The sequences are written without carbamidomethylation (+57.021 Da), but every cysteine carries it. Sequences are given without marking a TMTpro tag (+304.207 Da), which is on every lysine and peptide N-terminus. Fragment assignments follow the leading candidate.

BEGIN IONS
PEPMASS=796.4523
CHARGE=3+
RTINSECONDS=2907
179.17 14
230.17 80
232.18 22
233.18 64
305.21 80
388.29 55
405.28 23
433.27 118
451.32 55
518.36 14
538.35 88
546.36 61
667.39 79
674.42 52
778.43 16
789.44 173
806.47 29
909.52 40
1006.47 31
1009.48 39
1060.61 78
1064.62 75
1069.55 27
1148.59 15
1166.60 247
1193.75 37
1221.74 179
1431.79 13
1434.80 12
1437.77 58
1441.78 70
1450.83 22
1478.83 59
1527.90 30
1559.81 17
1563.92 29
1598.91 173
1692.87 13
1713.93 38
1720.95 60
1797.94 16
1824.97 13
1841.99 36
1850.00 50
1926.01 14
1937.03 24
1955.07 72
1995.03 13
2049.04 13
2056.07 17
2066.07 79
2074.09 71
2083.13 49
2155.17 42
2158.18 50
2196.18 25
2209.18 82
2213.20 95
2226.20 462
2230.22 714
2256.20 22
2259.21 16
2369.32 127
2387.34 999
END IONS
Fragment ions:
m/z 305.21: tag ion
m/z 405.28: a1
m/z 433.27: b1
m/z 451.32: y1
m/z 518.36: a2
m/z 538.35: y2
m/z 546.36: b2
m/z 667.39: y3
m/z 674.42: b3
m/z 778.43: y4-H2O
m/z 789.44: b4
m/z 909.52: y5
m/z 1069.55: y6
m/z 1148.59: y7-H2O
m/z 1166.60: y7
m/z 1193.75: a5
m/z 1221.74: b5
m/z 1450.83: a7
m/z 1478.83: b7
m/z 1598.91: y8
m/z 1713.93: y9
m/z 1720.95: b9
m/z 1824.97: y10-NH3
m/z 1841.99: y10
m/z 1850.00: b10
m/z 1937.03: b11
m/z 1955.07: y11
m/z 2387.34: p
Top hit: QLQDKPCLEESK, 99%
Mods: only the fixed ones
Formula: C85[13C]21H178N20[15N]6O32S
Precursor mass error: +0.1 ppm
Matched intensity: 52%
Bond coverage: 10 of 11
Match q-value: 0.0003
Precursor neutral mass: 2386.335 Da

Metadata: The sample was obtained from Rattus norvegicus. Conditions of this sample: material: hippocampus; time: aged (70 weeks old at start); tmt mix: ethanol gavage and water gavage rats; fraction: 2. The proteins had been digested by trypsin. Run on Q Exactive HF.